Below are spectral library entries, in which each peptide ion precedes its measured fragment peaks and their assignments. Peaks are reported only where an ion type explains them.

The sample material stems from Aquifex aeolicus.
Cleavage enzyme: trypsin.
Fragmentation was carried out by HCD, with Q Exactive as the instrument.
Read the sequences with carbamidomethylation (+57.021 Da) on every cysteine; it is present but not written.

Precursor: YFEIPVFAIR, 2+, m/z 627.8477
1) m/z 169.133 (I 2) "PV-28 internal"
2) m/z 175.119 (I 6) "y1"
3) m/z 183.148 (I 3) "IP-28 internal"
4) m/z 185.127 (I 1) "AI internal"
5) m/z 197.129 (I 6) "PV internal"
6) m/z 211.143 (I 2) "IP internal"
7) m/z 215.139 (I 3) "EI-28 internal"
8) m/z 243.133 (I 3) "EI internal"
9) m/z 249.122 (I 2) "FE-28 internal"
10) m/z 277.118 (I 11) "FE internal"
11) m/z 283.144 (I 55) "a2"
12) m/z 288.204 (I 1) "y2"
13) m/z 311.139 (I 37) "b2"
14) m/z 344.196 (I 2) "PVF internal"
15) m/z 351.718 (I 5) "y6^2"
16) m/z 359.238 (I 1) "y3"
17) m/z 390.202 (I 2) "FEI internal"
18) m/z 412.186 (I 2) "a3"
19) m/z 415.234 (I 4) "PVFA internal"
20) m/z 440.181 (I 31) "b3"
21) m/z 489.280 (I 1) "y4-17"
22) m/z 506.309 (I 4) "y4"
23) m/z 528.316 (I 1) "PVFAI internal"
24) m/z 553.265 (I 1) "b4"
25) m/z 605.379 (I 3) "y5"
26) m/z 685.405 (I 4) "y6-17"
27) m/z 702.429 (I 100) "y6"
28) m/z 815.514 (I 16) "y7"
29) m/z 926.544 (I 2) "y8-18"
30) m/z 944.555 (I 38) "y8"
31) m/z 1091.615 (I 6) "y9"
Match confidence: 99%

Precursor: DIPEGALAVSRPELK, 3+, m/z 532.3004
1) m/z 201.123 (I 100) "a2"
2) m/z 229.118 (I 11) "b2"
3) m/z 260.197 (I 20) "y2"
4) m/z 284.123 (I 11) "PEG internal"
5) m/z 355.161 (I 19) "PEGA internal"
6) m/z 450.264 (I 9) "y8^2"
7) m/z 456.260 (I 74) "y13^3"
8) m/z 539.283 (I 11) "PEGALA internal"
9) m/z 570.840 (I 33) "y11^2"
10) m/z 635.362 (I 31) "y12^2"
11) m/z 683.886 (I 44) "y13^2"
12) m/z 729.424 (I 19) "y6"
13) m/z 767.390 (I 18) "b8"
14) m/z 828.494 (I 23) "y7"
15) m/z 1012.614 (I 16) "y9"
16) m/z 1140.677 (I 14) "y11"
Match confidence: 99%

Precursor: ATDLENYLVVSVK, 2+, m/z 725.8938
1) m/z 155.081 (I 32) "b2-18"
2) m/z 159.113 (I 23) "VS-28 internal"
3) m/z 173.092 (I 32) "b2"
4) m/z 187.108 (I 19) "VS internal"
5) m/z 201.123 (I 42) "DL-28 internal"
6) m/z 217.081 (I 12) "TD internal"
7) m/z 229.118 (I 21) "DL internal"
8) m/z 243.134 (I 12) "LE internal"
9) m/z 246.181 (I 13) "y2"
10) m/z 270.108 (I 82) "b3-18"
11) m/z 278.114 (I 7) "NY internal"
12) m/z 288.119 (I 94) "b3"
13) m/z 330.164 (I 9) "TDL internal"
14) m/z 333.213 (I 75) "y3"
15) m/z 358.159 (I 10) "DLE internal"
16) m/z 373.208 (I 20) "a4"
17) m/z 391.197 (I 15) "NYL internal"
18) m/z 401.203 (I 15) "b4"
19) m/z 407.156 (I 10) "ENY internal"
20) m/z 432.281 (I 63) "y4"
21) m/z 490.265 (I 15) "NYLV internal"
22) m/z 520.239 (I 11) "LENY internal"
23) m/z 530.246 (I 9) "b5"
24) m/z 531.350 (I 44) "y5"
25) m/z 627.261 (I 6) "b6-17"
26) m/z 644.434 (I 53) "y6"
27) m/z 790.326 (I 7) "b7-17"
28) m/z 807.496 (I 41) "y7"
29) m/z 921.541 (I 91) "y8"
30) m/z 1032.573 (I 12) "y9-18"
31) m/z 1033.561 (I 13) "y9-17"
32) m/z 1050.582 (I 100) "y9"
33) m/z 1163.669 (I 29) "y10"
34) m/z 1278.693 (I 41) "y11"
Match confidence: 99%